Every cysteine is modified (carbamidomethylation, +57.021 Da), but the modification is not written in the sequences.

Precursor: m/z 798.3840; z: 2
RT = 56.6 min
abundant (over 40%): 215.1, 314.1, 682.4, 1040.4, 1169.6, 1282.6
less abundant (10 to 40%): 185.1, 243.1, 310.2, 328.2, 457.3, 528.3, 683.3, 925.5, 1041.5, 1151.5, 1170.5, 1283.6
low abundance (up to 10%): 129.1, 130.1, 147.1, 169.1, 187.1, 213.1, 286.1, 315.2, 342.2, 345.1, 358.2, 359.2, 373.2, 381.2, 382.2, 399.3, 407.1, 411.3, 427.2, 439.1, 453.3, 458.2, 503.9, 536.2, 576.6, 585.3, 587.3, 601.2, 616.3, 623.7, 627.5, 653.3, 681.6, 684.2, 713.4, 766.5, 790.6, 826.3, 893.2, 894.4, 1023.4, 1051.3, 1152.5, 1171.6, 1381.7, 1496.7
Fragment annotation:
147.1: y1+ +K
310.2: y2+ +Y
457.3: y3+ +F
528.3: y4+ +A
585.3: y5+ +G
682.4: y6+ +P
925.5: y8+ +EN
1040.4: y9+ +D
1169.6: y10+ +E
1282.6: y11+ +L
1381.7: y12+ +V
1496.7: y13+ +D
215.1: b2+ +VD
314.1: b3+ +V
427.2: b4+ +L
129.1: y1-H2O+
1023.4: y9-NH3+
1151.5: y10-H2O+
653.3: b6-H2O+
187.1: a2+
286.1: a3+
399.3: a4+
458.2: y3+ 13C
683.3: y6+ 13C
1041.5: y9+ 13C
1170.5: y10+ 13C
1283.6: y11+ 13C
Top hit: VDVLEDENPGAFYK
Est. probability: 99%
PTMs: none
Formula: C72H106N16O25
Error: +1.2 ppm
Matched intensity: 73%
Backbone bonds with an ion: 12 of 13
Measured neutral mass: 1594.753 Da
Residues whose order the peaks leave open: E7-N8

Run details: Digested with trypsin. Measured on Orbitrap Fusion (HCD). Low-resolution MS/MS; allow 0.5 m/z on fragment masses.